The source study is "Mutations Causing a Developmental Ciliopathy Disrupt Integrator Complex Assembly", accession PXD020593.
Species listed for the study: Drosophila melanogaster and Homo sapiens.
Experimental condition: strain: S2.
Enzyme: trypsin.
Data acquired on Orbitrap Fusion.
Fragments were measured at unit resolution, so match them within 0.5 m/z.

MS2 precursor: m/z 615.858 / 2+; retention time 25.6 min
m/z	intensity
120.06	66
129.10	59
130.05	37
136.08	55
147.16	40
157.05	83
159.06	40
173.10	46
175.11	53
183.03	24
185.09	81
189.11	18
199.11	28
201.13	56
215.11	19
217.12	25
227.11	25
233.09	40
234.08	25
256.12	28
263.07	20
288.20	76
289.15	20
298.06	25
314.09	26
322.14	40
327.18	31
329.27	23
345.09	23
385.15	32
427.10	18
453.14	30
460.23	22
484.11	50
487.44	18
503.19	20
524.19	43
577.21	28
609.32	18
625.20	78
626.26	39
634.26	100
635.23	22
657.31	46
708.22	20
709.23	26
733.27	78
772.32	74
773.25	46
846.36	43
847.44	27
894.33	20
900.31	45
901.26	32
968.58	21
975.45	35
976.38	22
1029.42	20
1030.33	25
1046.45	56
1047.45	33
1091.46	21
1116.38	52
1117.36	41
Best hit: ALAELVGPYGIK - 0.99
PTMs: none; Calculated monoisotopic mass: 1229.7020 Da; Intensity explained: 32%; Cleavages seen: 7 of 11; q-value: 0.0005
Annotation: y1 at 147.16 | y5 at 577.21 | y6 at 634.26 | y7 at 733.27 | y8 at 846.36 | y9 at 975.45 | y10 at 1046.45 | b2 at 185.09 | b3 at 256.12 | b4 at 385.15 | y10-NH3 at 1029.42 | a2 at 157.05 | Imm-Y at 136.08 | y6+i at 635.23 | y8+i at 847.44 | y9+i at 976.38 | y10+i at 1047.45